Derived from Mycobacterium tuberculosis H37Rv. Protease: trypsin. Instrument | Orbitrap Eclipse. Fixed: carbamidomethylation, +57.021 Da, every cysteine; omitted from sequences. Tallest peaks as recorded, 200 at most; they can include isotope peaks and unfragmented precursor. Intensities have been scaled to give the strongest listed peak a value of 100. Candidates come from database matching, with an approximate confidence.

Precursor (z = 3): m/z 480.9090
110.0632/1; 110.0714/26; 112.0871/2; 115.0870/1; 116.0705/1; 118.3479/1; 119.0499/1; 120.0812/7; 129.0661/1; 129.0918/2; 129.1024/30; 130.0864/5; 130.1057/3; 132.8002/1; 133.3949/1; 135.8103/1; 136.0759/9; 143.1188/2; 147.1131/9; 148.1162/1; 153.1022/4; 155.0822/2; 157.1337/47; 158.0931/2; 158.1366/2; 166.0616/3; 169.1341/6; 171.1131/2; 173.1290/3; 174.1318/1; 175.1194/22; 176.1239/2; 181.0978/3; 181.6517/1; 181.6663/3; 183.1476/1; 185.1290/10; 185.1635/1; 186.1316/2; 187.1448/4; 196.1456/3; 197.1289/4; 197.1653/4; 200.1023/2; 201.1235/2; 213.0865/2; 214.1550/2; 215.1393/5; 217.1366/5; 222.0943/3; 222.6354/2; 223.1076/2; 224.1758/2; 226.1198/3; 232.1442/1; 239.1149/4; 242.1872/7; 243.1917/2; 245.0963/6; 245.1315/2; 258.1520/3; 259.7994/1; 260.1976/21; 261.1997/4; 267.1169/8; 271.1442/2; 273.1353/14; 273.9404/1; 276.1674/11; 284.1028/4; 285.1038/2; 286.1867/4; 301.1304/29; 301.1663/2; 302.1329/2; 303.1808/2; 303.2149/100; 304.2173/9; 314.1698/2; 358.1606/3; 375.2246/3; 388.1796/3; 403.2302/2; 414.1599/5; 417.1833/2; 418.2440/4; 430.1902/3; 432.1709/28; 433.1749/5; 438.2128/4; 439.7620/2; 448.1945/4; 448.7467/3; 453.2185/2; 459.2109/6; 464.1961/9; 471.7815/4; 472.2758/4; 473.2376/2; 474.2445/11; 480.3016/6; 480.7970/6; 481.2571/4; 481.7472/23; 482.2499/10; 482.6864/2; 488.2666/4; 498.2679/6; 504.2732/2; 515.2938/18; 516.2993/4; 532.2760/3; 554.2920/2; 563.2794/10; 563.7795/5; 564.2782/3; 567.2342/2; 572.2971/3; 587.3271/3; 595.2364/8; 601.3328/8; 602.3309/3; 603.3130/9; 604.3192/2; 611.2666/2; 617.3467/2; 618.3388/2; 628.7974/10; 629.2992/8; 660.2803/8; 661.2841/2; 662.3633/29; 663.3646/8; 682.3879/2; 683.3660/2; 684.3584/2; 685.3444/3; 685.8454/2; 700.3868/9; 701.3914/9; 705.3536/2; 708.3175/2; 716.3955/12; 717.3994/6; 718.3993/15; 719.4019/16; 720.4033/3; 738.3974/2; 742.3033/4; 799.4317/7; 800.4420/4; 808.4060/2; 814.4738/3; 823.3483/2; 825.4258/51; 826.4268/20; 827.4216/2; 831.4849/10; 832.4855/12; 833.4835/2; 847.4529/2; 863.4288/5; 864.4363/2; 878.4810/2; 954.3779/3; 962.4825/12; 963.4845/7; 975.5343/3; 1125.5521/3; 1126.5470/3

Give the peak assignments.
175.1194 -> y1 +R, 303.2149 -> y2 +K, 418.2440 -> y3 +D, 515.2938 -> y4 +P, 258.1520 -> y4(2+), 662.3633 -> y5 +F, 825.4258 -> y6 +Y, 962.4825 -> y7 +H, 1125.5521 -> y8 +Y, 563.2794 -> y8(2+), 628.7974 -> y9(2+) +M, 685.3444 -> y10(2+) +L, 185.1290 -> b2 +AL, 158.0931 -> y1-NH3, 286.1867 -> y2-NH3, 498.2679 -> y4-NH3, 808.4060 -> y6-NH3, 473.2376 -> y7-NH3(2+), 157.1337 -> a2, 213.0865 -> PD internal, 217.1366 -> LM-CO internal, 245.1315 -> LM internal, 273.1353 -> YH-CO internal, 301.1304 -> YH internal, 432.1709 -> MYH internal, 464.1961 -> YHY internal, 595.2364 -> MYHY internal, 611.2666 -> YHYF internal, 110.0714 -> imm H, 112.0871 -> imm R-NH3, 120.0812 -> imm F, 136.0759 -> imm Y, 158.1366 -> a2+i, 176.1239 -> y1+i, 186.1316 -> b2+i, 302.1329 -> YH internal+i, 304.2173 -> y2+i, 433.1749 -> MYH internal+i, 516.2993 -> y4+i, 563.7795 -> y8(2+)+i, 564.2782 -> y8(2+)+2i, 629.2992 -> y9(2+)+i, 663.3646 -> y5+i, 685.8454 -> y10(2+)+i, 826.4268 -> y6+i, 963.4845 -> y7+i, 1126.5470 -> y8+i

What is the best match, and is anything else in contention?
- ALMYHYFPDKR, firm
Likely co-fragmented peptide: KLTLEDLK/2 at m/z 480.29, with 147.1131 -> y1, 242.1872 -> b2, 260.1976 -> y2, 375.2246 -> y3, 700.3868 -> b6, 718.3993 -> y6, 831.4849 -> y7